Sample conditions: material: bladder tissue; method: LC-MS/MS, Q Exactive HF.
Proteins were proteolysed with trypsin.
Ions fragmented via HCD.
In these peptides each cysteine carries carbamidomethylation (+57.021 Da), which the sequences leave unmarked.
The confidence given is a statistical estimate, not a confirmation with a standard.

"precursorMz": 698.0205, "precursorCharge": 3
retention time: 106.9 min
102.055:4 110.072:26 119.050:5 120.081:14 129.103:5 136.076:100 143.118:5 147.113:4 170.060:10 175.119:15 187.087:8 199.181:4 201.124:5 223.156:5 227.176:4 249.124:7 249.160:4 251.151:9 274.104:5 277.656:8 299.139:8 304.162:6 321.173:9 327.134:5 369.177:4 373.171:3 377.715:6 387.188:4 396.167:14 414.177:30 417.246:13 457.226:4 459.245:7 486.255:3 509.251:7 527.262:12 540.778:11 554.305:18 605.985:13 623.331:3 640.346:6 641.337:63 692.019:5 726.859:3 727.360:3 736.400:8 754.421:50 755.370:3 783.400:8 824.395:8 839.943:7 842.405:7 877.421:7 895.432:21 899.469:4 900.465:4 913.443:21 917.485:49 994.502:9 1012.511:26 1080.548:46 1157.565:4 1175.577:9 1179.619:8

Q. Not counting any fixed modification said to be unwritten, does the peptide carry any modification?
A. Negative.

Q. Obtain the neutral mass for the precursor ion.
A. The expression (m/z − 1.00728) × 3 evaluates to 2091.040 Da.

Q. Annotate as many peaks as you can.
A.
175.119	y1+
304.162	y2+
417.246	y3+
554.305	y4+
277.656	y4++
641.337	y5+
321.173	y5++
754.421	y6+
377.715	y6++
917.485	y7+
459.245	y7++
1080.548	y8+
540.778	y8++
1179.619	y9+
726.859	y12++
783.400	y13++
839.943	y14++
605.985	y15+++
414.177	b3+
527.262	b4+
640.346	b5+
755.370	b6+
842.405	b7+
913.443	b8+
457.226	b8++
1012.511	b9+
1175.577	b10+
623.331	y5-H2O+
899.469	y7-H2O+
900.465	y7-NH3+
396.167	b3-H2O+
509.251	b4-H2O+
824.395	b7-H2O+
895.432	b8-H2O+
994.502	b9-H2O+
1157.565	b10-H2O+
102.055	a1+
249.124	a2+
692.019	prec-H2O+++
199.181	internal LL-CO
201.124	internal LS
223.156	internal HL-CO
227.176	internal LL
251.151	internal HL
274.104	internal DSA
299.139	internal YY-CO
327.134	internal YY
373.171	internal DSAV
387.188	internal LDSA
110.072	imm(H)
120.081	imm(F)
136.076	imm(Y)
727.360	y12++ M+1

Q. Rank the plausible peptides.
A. EFHLLDSAVYYLSHLER
Conf.: firm